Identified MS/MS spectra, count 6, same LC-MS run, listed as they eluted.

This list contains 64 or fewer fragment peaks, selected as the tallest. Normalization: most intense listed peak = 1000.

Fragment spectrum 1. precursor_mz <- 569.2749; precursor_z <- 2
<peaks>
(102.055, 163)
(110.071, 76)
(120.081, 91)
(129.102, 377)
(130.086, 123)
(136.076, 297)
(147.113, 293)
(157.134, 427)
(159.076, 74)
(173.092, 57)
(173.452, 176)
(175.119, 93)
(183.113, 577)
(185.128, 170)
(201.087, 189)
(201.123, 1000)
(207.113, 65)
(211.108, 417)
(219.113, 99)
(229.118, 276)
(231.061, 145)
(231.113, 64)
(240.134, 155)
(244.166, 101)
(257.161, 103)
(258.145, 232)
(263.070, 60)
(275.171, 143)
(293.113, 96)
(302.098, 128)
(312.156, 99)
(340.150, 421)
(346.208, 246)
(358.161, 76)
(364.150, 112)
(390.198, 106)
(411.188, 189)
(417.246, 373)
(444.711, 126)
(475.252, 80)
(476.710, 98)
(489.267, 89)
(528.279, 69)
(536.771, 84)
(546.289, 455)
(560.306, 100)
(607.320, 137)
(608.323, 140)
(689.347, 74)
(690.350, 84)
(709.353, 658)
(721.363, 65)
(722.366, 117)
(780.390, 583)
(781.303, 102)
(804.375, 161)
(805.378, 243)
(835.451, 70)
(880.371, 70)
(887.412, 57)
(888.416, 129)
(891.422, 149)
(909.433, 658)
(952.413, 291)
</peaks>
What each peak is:
a2: 201.123
y6: 709.353
y8: 909.433
y7: 780.390
y5: 546.289
b3-H2O: 340.150
b2-H2O: 211.108
y1-H2O: 129.102
y4: 417.246
Imm-Y: 136.076
y1: 147.113
b2: 229.118
y3: 346.208
y2-NH3: 258.145
int EA: 201.087
b4-H2O: 411.188
a1: 102.055
y8-H2O: 891.422
y2: 275.171
y1-NH3: 130.086
int EAY: 364.150
y2-H2O: 257.161
int YE: 293.113
b3: 358.161
y5-H2O: 528.279
int EA-CO: 173.092
First choice: EVEAYEAAQK (confident, 99%)

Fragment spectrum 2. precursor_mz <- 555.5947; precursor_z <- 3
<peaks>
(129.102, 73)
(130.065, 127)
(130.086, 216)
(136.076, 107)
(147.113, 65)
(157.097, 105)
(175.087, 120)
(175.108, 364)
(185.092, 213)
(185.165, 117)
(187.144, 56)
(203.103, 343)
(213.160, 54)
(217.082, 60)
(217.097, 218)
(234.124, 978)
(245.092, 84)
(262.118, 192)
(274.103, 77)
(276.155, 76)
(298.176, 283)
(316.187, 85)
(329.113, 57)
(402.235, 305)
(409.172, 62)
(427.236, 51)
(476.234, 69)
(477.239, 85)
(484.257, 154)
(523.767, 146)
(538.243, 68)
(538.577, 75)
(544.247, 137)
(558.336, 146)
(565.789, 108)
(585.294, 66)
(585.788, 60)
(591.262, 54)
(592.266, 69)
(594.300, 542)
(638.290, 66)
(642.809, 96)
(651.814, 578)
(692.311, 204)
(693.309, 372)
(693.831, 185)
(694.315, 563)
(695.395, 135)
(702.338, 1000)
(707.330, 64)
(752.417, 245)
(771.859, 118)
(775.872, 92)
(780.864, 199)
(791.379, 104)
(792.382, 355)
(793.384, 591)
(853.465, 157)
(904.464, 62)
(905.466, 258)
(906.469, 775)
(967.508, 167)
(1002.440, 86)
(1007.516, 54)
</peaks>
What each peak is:
y13++: 702.338
a2: 234.124
y12++: 651.814
y11++: 594.300
y4: 402.235
y7: 752.417
y1-NH3: 130.086
b2: 262.118
y9: 967.508
y8: 853.465
y9++: 484.257
y5: 558.336
y6: 695.395
y10++: 565.789
Imm-Y: 136.076
y12-H2O++: 642.809
y14++: 775.872
b2-NH3: 245.092
int TDG: 274.103
y1-H2O: 129.102
y11-H2O++: 585.294
y1: 147.113
int TD: 217.082
y11-NH3++: 585.788
y8++: 427.236
First choice: NFTDGYNTGHRPGTK (probable, 90%)

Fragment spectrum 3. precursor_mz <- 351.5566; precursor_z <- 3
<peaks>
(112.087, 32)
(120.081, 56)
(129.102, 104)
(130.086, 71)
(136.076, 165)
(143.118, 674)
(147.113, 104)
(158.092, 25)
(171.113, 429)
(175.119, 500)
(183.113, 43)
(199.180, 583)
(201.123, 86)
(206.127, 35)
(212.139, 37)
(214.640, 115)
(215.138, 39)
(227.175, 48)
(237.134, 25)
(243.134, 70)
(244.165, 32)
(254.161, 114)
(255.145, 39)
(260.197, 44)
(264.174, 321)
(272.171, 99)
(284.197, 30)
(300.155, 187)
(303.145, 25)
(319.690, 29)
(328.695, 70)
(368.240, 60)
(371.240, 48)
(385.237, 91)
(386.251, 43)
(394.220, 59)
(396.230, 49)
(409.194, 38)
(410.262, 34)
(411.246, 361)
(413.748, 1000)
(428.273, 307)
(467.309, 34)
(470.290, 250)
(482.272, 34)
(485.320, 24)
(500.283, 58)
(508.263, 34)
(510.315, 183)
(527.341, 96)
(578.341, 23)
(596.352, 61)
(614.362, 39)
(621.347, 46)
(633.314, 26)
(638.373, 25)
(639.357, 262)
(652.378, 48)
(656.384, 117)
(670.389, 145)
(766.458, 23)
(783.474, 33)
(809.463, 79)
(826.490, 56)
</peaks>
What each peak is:
y7++: 413.748
int IG-CO: 143.118
a2: 199.180
y1: 175.119
int IG: 171.113
y3-NH3: 411.246
y4++: 264.174
y3: 428.273
y5-NH3: 639.357
y8++: 470.290
int GLE: 300.155
y4-NH3: 510.315
y5: 656.384
y3++: 214.640
int PR: 254.161
y4: 527.341
y6++: 385.237
y7-NH3: 809.463
y5++: 328.695
int LE: 243.134
y7: 826.490
b2: 227.175
int LE-CO: 215.138
y3-NH3++: 206.127
int EVPR: 482.272
y3-H2O: 410.262
Imm-R-NH3: 112.087
b3: 284.197
y5-H2O++: 319.690
y5-H2O: 638.373
y1-NH3: 158.092
First choice: LIGLEVPRR (confident, 99%)

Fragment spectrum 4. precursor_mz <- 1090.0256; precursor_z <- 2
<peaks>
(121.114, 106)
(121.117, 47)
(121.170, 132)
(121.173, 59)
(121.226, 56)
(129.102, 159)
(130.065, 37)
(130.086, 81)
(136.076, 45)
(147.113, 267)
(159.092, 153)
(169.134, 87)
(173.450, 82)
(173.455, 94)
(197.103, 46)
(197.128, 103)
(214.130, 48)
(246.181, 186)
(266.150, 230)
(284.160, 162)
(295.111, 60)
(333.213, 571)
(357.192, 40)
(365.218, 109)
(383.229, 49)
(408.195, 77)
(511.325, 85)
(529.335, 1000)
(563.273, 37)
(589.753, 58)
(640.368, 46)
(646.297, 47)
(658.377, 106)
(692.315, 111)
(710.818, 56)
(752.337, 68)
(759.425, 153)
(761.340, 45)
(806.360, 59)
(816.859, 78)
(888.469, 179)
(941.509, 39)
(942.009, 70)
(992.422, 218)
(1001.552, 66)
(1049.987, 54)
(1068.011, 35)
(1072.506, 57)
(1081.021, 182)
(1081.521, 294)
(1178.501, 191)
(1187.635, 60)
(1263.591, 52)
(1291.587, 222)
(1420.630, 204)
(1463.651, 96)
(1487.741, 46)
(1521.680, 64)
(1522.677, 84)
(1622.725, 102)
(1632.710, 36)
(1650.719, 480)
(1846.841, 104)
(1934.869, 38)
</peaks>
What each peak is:
y5: 529.335
y3: 333.213
b13: 1650.719
precursor-NH3++: 1081.521
y1: 147.113
int PVS-H2O: 266.150
b10: 1291.587
b8: 992.422
b11: 1420.630
b9: 1178.501
y2: 246.181
precursor-H2O++: 1081.021
y8: 888.469
int PVS: 284.160
y1-H2O: 129.102
Imm-W: 159.092
y7: 759.425
b5: 692.315
y6: 658.377
b15: 1846.841
int PV: 197.128
a13: 1622.725
int PV-CO: 169.134
y5-H2O: 511.325
b12 M+1: 1522.677
y1-NH3: 130.086
b13-H2O++: 816.859
b12-H2O++: 752.337
y9: 1001.552
b12: 1521.680
y10: 1187.635
b6: 806.360
b9++: 589.753
b11++: 710.818
a10: 1263.591
int PVSV: 383.229
b2: 214.130
b10++: 646.297
b2-NH3: 197.103
y6-H2O: 640.368
y13: 1487.741
Imm-Y: 136.076
b12++: 761.340
b4: 563.273
b13-H2O: 1632.710
First choice: GRYWENGEWIETEPVSVK (confident, 99%)

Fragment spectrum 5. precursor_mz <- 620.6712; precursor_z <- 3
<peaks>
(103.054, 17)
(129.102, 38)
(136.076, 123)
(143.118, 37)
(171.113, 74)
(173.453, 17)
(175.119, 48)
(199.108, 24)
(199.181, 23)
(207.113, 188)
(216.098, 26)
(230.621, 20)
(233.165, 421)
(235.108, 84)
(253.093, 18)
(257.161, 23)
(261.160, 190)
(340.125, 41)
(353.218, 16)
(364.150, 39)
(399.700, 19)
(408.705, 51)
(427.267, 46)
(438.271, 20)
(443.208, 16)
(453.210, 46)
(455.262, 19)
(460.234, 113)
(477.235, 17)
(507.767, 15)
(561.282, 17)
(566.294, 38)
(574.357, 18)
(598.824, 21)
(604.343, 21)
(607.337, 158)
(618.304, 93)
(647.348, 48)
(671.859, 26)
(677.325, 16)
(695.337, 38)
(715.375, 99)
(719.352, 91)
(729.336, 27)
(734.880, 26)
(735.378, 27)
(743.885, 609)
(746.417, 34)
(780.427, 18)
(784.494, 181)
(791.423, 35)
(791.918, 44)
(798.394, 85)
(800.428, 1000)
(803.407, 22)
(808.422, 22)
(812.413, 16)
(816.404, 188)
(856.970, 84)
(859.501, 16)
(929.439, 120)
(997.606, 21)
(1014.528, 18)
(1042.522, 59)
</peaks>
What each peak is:
y14++: 800.428
y13++: 743.885
a2: 233.165
b2: 261.160
y10++: 607.337
y12++: 715.375
y15++: 856.970
int LG: 171.113
y1: 175.119
y14-NH3++: 791.918
int LG-CO: 143.118
y14-H2O++: 791.423
y13-NH3++: 735.378
y11++: 671.859
int SQ: 216.098
y13-H2O++: 734.880
y5: 604.343
y10-NH3++: 598.824
First choice: FLLGSEPLRNETLSQR (confident, 99%)
Likely co-fragmented peptide: AYELLSHDIPTGTPMGR, charge 3, m/z 619.98; its peaks: b2 235.108, b3 364.150, y4 460.234, b4 477.235, y5 561.282, y6 618.304, y7 719.352, y8 816.404, b8 929.439, b9 1042.522

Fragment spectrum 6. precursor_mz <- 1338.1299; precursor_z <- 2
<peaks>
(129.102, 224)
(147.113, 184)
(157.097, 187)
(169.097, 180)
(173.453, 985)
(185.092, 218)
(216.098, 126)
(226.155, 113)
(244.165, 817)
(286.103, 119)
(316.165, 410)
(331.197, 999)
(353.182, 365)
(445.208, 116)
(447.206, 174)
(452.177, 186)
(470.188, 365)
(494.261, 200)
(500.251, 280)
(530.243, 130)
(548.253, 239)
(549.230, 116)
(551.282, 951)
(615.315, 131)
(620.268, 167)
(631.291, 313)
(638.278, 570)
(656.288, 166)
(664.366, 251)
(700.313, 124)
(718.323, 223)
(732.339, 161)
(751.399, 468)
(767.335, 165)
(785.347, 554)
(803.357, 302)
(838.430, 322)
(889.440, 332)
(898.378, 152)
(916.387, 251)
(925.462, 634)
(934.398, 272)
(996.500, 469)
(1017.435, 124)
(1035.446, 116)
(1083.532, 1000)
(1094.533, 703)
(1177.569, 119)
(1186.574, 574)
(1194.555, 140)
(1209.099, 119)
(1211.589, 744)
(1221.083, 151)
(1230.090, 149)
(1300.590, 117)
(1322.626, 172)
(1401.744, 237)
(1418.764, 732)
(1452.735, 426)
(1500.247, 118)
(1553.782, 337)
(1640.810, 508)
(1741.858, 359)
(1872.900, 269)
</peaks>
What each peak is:
y11: 1083.532
y3: 331.197
y5: 551.282
y2: 244.165
y12: 1211.589
y21++: 1094.533
y9: 925.462
y23++: 1186.574
b7-H2O: 638.278
b8-H2O: 785.347
y16: 1640.810
y10: 996.500
y7: 751.399
y14: 1452.735
int PAF: 316.165
int PSPA: 353.182
b5-H2O: 470.188
y17: 1741.858
y15: 1553.782
y8: 838.430
int PSPAFM: 631.291
b8: 803.357
int PSPAF: 500.251
b9: 934.398
y18: 1872.900
y6: 664.366
b9-H2O: 916.387
int PAFMT: 548.253
y1-H2O: 129.102
int SP: 185.092
y4: 494.261
int SP-CO: 157.097
y1: 147.113
int PA: 169.097
int PAFM: 447.206
y13-NH3: 1322.626
b7: 656.288
y24-H2O++: 1221.083
y24++: 1230.090
y12-NH3: 1194.555
int QS: 216.098
b10-H2O: 1017.435
y23-H2O++: 1177.569
b3-H2O: 286.103
b10: 1035.446
y2-H2O: 226.155
First choice: ESSPSPAFMTSTLQQSASSSLGYSPK (confident, 99%)

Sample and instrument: Species in the dataset: Sulfurospirillum multivorans and Sulfurospirillum cavolei NBRC 109482. Proteolysis was carried out with trypsin. Instrument: Orbitrap Fusion; fragmentation: HCD.